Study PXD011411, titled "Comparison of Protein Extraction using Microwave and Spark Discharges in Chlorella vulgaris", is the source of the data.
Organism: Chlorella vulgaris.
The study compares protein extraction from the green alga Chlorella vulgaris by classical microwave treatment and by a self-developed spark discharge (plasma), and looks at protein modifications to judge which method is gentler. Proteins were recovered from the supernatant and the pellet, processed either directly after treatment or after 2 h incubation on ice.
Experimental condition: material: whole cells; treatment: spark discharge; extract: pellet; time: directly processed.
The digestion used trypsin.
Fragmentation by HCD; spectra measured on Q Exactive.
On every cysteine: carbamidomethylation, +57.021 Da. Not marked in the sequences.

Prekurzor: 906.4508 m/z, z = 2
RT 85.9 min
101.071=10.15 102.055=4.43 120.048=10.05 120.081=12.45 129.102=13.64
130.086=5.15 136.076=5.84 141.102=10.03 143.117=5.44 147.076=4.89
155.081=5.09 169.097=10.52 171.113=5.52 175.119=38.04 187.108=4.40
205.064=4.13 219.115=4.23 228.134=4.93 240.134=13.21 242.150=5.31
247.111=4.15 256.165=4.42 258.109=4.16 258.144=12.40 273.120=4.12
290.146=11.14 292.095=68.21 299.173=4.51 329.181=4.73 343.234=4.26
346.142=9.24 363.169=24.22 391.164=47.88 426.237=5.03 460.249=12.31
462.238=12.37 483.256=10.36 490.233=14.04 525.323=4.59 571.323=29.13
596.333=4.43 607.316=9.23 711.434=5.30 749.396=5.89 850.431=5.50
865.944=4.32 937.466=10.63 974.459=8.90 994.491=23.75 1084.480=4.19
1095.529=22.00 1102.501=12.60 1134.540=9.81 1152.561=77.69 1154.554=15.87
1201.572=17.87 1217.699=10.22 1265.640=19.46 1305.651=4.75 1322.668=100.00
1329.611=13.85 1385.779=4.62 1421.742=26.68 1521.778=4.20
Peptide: SGM(ox)VVGLGTGSTAAFAVDR, firm
Modified residues: oxidation on M3; Chemical formula: C76H126N22O27S; Matched intensity: 68%; Bond coverage: 15 of 18; Protein match: ribose-5-phosphate isomerase (D9Q98_006358, A0A9D4TK53); Position in protein: 57-75; Observed mass: 1810.887 Da; Residues whose order the peaks leave open: S1-M3, A16-V17
Assigned peaks:
m/z 120.081: immonium F
m/z 143.117: int(GL-CO)
m/z 171.113: int(GL)
m/z 175.119: y1
m/z 205.064: int(GM(ox))
m/z 219.115: int(M(ox)V-CO)
m/z 228.134: int(GLG)
m/z 247.111: int(M(ox)V)
m/z 256.165: int(VVG)
m/z 273.120: y2-NH3
m/z 290.146: y2
m/z 292.095: b3
m/z 329.181: int(GLGT)
m/z 363.169: a4
m/z 391.164: b4
m/z 460.249: y4
m/z 462.238: a5
m/z 483.256: b6-CH4SO
m/z 490.233: b5
m/z 607.316: y5
m/z 749.396: y7
m/z 850.431: y8
m/z 937.466: y9
m/z 994.491: y10
m/z 1095.529: y11
m/z 1134.540: b13
m/z 1152.561: y12
m/z 1265.640: y13
m/z 1305.651: y14-NH3
m/z 1322.668: y14
m/z 1421.742: y15